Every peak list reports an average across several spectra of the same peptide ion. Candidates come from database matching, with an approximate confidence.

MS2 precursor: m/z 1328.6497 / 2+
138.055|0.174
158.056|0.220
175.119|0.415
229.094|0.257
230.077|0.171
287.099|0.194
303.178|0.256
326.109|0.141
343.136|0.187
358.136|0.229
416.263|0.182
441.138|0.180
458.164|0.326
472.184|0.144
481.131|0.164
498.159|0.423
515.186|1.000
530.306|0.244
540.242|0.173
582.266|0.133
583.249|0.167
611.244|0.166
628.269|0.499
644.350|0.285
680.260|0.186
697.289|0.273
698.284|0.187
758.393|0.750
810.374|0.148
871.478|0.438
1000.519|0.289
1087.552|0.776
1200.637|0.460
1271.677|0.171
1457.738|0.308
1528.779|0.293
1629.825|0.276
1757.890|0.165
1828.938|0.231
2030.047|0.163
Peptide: [Carbamyl]-NANDGISLAQTAEGALSEINNNLQR, almost certain, 99%
Molecular formula: C107H178N36O43 | Calculated mass: 2655.2848 Da | Cleavages seen: 21 of 24 | Order not fixed by the main ion series: S7-A9, E13-G14
Peak annotations:
b5	515.186
y9	1087.552
y6	758.393
b6	628.269
y10	1200.637
y7	871.478
b5-17	498.159
y1	175.119
b4	458.164
y13	1457.738
y14	1528.779
y8	1000.519
y5	644.350
y15	1629.825
b7-18	697.289
b2	229.094
y2	303.178
y4	530.306
int ANDG	358.136
b1	158.056
int NDG	287.099
b3	343.136
b7-18 iso1	698.284
y3	416.263
b4-17	441.138
int ND	230.077
y11	1271.677
b6-17	611.244
y16	1757.890
b8-18	810.374
b3-17	326.109

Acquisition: Species of origin: Escherichia coli. The data were collected using HCD fragmentation.